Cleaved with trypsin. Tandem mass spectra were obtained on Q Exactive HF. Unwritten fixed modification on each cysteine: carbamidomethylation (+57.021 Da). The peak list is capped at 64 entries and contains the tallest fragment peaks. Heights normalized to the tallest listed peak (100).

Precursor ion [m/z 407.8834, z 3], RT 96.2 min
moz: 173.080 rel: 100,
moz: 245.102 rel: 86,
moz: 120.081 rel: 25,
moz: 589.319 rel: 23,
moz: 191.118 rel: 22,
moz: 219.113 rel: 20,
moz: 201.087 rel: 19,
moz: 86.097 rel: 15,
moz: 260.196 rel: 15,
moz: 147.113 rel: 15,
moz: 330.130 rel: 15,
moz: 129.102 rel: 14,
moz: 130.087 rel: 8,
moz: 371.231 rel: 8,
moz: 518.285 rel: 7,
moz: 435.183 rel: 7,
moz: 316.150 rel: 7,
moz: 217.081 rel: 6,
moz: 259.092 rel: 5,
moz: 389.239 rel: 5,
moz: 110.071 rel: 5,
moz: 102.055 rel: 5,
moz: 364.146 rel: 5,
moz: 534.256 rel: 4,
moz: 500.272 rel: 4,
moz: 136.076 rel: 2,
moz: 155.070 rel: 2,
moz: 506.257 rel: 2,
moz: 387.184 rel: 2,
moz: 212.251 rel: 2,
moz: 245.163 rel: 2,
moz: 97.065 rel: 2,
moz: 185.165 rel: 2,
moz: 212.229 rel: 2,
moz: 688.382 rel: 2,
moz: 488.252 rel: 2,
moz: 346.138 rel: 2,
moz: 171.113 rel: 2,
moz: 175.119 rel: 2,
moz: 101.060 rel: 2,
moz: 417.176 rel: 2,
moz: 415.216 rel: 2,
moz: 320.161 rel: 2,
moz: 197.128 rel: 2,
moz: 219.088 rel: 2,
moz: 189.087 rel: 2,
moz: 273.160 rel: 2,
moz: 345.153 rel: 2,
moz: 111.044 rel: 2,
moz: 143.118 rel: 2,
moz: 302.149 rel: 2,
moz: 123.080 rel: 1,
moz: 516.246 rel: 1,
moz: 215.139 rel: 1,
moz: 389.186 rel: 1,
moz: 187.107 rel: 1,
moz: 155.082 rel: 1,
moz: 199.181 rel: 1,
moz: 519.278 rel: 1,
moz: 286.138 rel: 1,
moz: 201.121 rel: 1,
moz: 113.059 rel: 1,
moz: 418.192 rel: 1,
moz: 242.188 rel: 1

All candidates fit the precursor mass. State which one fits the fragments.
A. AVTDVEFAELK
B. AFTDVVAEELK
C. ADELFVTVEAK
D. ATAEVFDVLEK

AFTDVVAEELK, choice B. Matched fragment ions of the b and y series: 5 for A, 10 for B, 2 for C and 2 for D.

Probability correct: 0.99
Ions assigned: 86.097 Imm-L/I, 102.055 Imm-E, 120.081 Imm-F, 129.102 y1-H2O, 130.087 y1-NH3, 147.113 y1, 191.118 a2, 219.113 b2, 242.188 y2-H2O, 260.196 y2, 302.149 b3-H2O, 316.150 TDV internal, 320.161 b3, 330.130 AEE internal, 371.231 y3-H2O, 389.239 y3, 415.216 TDVV internal, 417.176 b4-H2O, 435.183 b4, 500.272 y4-H2O, 506.257 a5, 516.246 b5-H2O, 518.285 y4, 534.256 b5, 589.319 y5, 688.382 y6